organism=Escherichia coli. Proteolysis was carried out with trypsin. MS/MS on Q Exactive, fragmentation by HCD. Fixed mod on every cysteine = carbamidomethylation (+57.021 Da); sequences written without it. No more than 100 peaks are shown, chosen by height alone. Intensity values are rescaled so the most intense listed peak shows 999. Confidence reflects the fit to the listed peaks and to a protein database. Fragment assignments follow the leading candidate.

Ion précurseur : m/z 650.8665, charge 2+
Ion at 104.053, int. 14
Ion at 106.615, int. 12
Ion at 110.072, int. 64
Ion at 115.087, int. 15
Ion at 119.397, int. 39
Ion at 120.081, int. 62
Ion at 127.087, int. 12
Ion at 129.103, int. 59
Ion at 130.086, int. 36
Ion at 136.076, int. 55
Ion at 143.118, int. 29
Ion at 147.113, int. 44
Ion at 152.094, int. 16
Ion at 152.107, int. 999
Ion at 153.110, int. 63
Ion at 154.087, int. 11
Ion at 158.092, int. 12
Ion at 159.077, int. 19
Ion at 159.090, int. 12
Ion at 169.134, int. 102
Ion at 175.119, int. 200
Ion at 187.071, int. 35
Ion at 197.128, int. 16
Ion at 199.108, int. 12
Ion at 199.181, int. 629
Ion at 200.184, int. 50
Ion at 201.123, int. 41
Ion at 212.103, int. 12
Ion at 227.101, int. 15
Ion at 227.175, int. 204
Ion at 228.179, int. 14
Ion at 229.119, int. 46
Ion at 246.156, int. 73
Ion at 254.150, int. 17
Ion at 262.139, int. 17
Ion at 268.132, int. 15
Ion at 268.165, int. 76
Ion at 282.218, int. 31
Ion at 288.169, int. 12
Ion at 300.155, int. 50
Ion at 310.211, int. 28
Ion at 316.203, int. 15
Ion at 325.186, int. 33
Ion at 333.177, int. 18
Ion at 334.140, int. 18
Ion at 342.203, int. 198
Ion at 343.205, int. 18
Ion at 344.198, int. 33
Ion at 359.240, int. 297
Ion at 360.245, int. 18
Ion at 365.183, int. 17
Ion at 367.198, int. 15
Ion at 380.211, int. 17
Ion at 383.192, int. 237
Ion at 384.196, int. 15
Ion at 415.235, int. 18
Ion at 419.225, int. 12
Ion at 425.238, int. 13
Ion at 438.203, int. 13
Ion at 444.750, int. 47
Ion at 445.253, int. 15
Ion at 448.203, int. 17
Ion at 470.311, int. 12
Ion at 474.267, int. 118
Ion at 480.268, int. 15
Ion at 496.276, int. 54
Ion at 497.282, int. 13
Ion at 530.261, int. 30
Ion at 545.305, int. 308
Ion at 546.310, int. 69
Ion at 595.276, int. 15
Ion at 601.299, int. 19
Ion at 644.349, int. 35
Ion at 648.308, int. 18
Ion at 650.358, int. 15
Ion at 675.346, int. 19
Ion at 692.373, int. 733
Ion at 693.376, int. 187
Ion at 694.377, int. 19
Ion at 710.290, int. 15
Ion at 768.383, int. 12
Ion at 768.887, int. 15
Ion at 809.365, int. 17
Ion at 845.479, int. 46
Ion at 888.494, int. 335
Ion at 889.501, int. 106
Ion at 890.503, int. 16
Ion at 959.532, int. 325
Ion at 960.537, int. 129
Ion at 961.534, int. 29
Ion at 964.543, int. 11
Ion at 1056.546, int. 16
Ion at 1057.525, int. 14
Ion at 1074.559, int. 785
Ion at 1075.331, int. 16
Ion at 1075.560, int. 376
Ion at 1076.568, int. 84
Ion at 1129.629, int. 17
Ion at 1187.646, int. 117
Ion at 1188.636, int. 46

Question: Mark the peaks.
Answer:
y1 +R 175.12
y2 +A 246.16
y3 +I 359.24
y4 +D 474.27
y5 +A 545.31
y6 +F 692.37
y7 +K(+68.03) 888.49
y7++ 444.75
y8 +A 959.53
y8++ 480.27
y9 +D 1074.56
y10 +L 1187.65
b2 +IL 227.18
b3 +D 342.20
y1-NH3 158.09
y6-NH3 675.35
y9-H2O 1056.55
y9-NH3 1057.53
a2 199.18
int. DA-CO 159.08
int. DA 187.07
int. LD-CO 201.12
int. LD 229.12
int. AK(+68.03) 268.17
int. LDA 300.16
int. K(+68.03)F-CO 316.20
int. FAD 334.14
int. K(+68.03)F 344.20
int. DAK(+68.03) 383.19
int. AK(+68.03)F 415.24
int. LDAK(+68.03) 496.28
int. DAK(+68.03)F 530.26
imm. F 120.08
a2 iso1 200.18
b2 iso1 228.18
b3 iso1 343.21
y3 iso1 360.25
int. DAK(+68.03) iso1 384.20
y7++ iso1 445.25
int. LDAK(+68.03) iso1 497.28
y5 iso1 546.31
y6 iso1 693.38
y6 iso2 694.38
y7 iso1 889.50
y7 iso2 890.50
y8 iso1 960.54
y8 iso2 961.53
y9 iso1 1075.56
y9 iso2 1076.57

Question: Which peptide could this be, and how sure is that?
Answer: ILDAK(+68.03)FADIAR
ID confidence: 99%

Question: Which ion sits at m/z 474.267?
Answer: That's y4 at m/z 474.267, in other words the last 4 residues (DIAR), charge 1+.

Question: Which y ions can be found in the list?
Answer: y1, y2, y3, y4, y5, y6, y7, y8, y9 and y10.

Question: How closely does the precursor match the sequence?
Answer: Calculation gives m/z 650.8666, hence an error of -0.2 ppm.

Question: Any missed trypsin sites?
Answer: None.